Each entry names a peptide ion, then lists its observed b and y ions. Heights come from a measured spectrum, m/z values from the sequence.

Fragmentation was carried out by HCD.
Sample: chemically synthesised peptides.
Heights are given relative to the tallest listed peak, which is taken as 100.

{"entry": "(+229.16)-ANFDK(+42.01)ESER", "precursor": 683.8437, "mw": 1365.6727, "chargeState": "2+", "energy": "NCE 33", "ions": [[175.119,60.0,"y1"],[301.207,19.0,"b1"],[304.162,4.0,"y2"],[391.194,27.0,"y3"],[415.250,12.0,"b2"],[424.229,9.0,"b5++"],[488.750,4.0,"b6++"],[562.319,8.0,"b3"],[677.346,100.0,"b4"],[690.342,100.0,"y5"],[805.369,8.0,"y6"],[847.451,20.0,"b5"],[952.437,7.0,"y7"],[976.494,34.0,"b6"],[1063.526,13.0,"b7"],[1066.480,22.0,"y8"],[1192.568,33.0,"b8"]]}

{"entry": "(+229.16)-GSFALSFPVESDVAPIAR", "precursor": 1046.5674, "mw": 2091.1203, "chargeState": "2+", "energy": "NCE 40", "ions": [[175.119,39.0,"y1"],[246.156,7.0,"y2"],[287.192,18.0,"b1"],[359.240,1.0,"y3"],[374.224,37.0,"b2"],[456.293,29.0,"y4"],[521.292,58.0,"b3"],[527.330,19.0,"y5"],[592.329,92.0,"b4"],[626.398,100.0,"y6"],[705.413,58.0,"b5"],[741.425,6.0,"y7"],[792.445,61.0,"b6"],[828.457,27.0,"y8"],[939.514,35.0,"b7"],[957.500,8.0,"y9"],[1036.567,3.0,"b8"],[1056.568,5.0,"y10"],[1135.635,7.0,"b9"],[1153.621,60.0,"y11"],[1264.677,4.0,"b10"],[1300.690,19.0,"y12"],[1351.710,1.0,"b11"],[1387.722,33.0,"y13"],[1466.736,11.0,"b12"],[1500.806,15.0,"y14"],[1565.805,3.0,"b13"],[1571.843,12.0,"y15"],[1636.842,3.0,"b14"],[1718.911,5.0,"y16"],[1805.943,3.0,"y17"]]}

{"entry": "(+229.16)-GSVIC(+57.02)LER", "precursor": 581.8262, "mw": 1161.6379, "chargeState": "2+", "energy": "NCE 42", "ions": [[175.119,100.0,"y1"],[287.192,10.0,"b1"],[304.162,7.0,"y2"],[374.224,31.0,"b2"],[417.246,7.0,"y3"],[473.292,84.0,"b3"],[577.276,10.0,"y4"],[586.376,71.0,"b4"],[690.360,8.0,"y5"],[746.407,36.0,"b5"],[789.429,4.0,"y6"],[859.491,7.0,"b6"],[876.461,4.0,"y7"]]}